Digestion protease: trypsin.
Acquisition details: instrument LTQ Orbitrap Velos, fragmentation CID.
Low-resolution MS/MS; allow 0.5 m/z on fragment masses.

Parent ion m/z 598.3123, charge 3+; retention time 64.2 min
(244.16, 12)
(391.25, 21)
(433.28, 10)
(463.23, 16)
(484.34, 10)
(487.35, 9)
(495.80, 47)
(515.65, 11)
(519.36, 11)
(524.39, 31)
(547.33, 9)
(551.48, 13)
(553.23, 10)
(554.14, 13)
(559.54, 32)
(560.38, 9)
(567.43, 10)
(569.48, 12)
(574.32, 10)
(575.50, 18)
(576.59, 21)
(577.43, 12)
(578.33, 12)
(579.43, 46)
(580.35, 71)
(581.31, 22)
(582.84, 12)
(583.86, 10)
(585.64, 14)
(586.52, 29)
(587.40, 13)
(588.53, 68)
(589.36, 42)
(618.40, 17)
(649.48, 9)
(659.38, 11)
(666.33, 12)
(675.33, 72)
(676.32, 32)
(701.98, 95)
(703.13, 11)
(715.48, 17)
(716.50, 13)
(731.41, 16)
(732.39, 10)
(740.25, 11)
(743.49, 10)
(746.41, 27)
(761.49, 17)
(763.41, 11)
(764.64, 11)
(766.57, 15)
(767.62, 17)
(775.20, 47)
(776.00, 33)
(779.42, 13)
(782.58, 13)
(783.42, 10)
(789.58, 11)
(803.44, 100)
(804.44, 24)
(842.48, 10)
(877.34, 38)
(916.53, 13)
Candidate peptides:
1. LQETGFSNLGAGNLFPK: 0.99
Elemental formula: C81H125N21O25
Theoretical neutral mass: 1791.9155 Da
Precursor mass error: -0.3 ppm
Measured neutral mass: 1791.915 Da
Interpreted peaks: 803.44 -> y8, 701.98 -> b14^2, 675.33 -> y6, 588.53 -> b12^2, 495.80 -> b9^2, 775.20 -> b15^2, 579.43 -> b12-H2O^2, 877.34 -> b8, 559.54 -> y11^2, 524.39 -> b10^2, 746.41 -> y7, 804.44 -> y8 isotope, 391.25 -> y3, 618.40 -> y5, 916.53 -> y9, 244.16 -> y2, 763.41 -> b7